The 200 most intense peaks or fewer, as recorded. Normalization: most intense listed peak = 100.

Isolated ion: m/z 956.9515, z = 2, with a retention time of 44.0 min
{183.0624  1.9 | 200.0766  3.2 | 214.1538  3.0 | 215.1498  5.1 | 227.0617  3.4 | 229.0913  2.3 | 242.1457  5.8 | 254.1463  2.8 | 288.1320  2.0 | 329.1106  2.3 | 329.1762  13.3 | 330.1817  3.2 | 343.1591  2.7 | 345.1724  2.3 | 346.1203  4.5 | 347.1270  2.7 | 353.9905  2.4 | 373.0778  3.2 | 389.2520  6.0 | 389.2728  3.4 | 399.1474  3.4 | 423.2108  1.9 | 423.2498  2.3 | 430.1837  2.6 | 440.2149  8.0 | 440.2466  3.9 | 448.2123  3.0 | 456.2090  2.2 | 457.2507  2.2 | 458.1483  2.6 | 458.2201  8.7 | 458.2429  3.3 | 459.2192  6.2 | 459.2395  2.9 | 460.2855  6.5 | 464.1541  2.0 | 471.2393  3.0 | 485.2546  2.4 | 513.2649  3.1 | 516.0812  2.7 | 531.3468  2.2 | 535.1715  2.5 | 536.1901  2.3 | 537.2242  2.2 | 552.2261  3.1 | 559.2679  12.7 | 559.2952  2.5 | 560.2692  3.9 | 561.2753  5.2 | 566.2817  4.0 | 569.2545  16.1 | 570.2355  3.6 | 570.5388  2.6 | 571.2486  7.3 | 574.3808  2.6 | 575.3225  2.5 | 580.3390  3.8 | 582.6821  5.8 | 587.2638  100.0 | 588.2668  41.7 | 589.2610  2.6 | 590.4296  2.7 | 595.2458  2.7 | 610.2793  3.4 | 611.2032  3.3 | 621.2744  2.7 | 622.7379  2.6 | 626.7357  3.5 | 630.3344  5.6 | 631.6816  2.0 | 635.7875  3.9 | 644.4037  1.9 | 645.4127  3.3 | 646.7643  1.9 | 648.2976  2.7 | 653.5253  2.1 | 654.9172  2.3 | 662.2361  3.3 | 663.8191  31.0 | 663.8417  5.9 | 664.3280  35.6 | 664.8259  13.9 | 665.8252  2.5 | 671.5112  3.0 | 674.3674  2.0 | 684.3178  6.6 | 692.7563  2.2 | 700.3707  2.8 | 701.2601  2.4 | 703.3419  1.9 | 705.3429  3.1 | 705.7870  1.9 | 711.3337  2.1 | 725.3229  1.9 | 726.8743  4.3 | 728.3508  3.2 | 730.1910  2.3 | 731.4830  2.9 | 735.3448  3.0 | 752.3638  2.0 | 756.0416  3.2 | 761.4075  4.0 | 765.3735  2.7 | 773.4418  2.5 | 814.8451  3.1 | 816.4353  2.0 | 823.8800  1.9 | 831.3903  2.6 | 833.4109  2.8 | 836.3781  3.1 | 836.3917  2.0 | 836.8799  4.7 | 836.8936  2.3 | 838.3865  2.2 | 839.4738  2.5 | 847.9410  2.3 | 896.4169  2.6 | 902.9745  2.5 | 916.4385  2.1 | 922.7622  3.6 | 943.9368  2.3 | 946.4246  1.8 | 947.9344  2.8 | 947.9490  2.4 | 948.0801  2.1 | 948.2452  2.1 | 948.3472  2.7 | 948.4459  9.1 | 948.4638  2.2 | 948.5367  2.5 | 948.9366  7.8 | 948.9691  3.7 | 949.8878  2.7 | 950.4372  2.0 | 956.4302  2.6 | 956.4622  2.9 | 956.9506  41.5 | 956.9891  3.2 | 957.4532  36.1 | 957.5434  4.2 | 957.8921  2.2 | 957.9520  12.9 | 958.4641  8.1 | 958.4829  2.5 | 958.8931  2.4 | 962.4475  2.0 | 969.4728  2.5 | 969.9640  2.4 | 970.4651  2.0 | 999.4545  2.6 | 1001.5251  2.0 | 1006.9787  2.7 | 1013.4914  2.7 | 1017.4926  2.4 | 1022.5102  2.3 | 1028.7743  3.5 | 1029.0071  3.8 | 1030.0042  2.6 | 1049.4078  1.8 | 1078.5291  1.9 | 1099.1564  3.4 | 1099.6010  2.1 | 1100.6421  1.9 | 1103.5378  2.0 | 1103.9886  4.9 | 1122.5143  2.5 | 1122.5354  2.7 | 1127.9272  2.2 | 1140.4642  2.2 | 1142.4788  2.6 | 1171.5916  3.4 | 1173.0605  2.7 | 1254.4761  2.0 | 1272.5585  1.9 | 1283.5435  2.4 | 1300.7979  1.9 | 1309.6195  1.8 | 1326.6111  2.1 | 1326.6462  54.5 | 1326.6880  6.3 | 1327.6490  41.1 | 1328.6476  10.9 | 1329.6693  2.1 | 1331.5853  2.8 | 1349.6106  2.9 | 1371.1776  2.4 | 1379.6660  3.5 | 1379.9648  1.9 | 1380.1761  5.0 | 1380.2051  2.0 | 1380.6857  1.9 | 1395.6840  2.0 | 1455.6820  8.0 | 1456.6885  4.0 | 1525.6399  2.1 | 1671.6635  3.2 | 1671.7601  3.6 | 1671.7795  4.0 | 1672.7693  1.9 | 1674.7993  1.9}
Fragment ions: y3 +TIR at 389.2520; y4 +A at 460.2855; y6 +AL at 644.4037; y7 +E at 773.4418; y12 at 1326.6462; y12^2+ at 663.8417; y13 +E at 1455.6820; y13^2+ at 728.3508; y15 +SE at 1671.7795; y15^2+ at 836.3781; b2 +[+57.0215]-LA at 242.1457; b3 +S at 329.1762; b4 +E at 458.2201; b5 +E at 587.2638; b6 +P at 684.3178; b8 +PD at 896.4169; b10 +DE at 1140.4642; y12-17 at 1309.6195; b4-18 at 440.2149; b5-18 at 569.2545; a2 at 214.1538; a5 at 559.2679; prec-18^2+ at 947.9490; prec-17^2+ at 948.4459; prec^2+ at 956.9506; internal-SEE at 346.1203; b3 isotope at 330.1817; a5 isotope at 560.2692; b5 isotope at 588.2668; y15^2+ isotope at 836.8799; prec^2+ isotope at 957.4532; prec^2+ 2nd isotope at 957.9520; y12 isotope at 1327.6490; y12 2nd isotope at 1328.6476; y13 isotope at 1456.6885; y15 isotope at 1672.7693
Candidate peptides:
1) [+57.0215]-LASEEPPDDEEALATIR [0.70]
Observed mass: 1911.888 Da

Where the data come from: Taxon: Homo sapiens. Recorded for this sample: strain: FreeStyle 293-F; material: cells; treatment: GIP (1-42); dose: 1 µM; time: 10 min. The proteins had been digested by trypsin.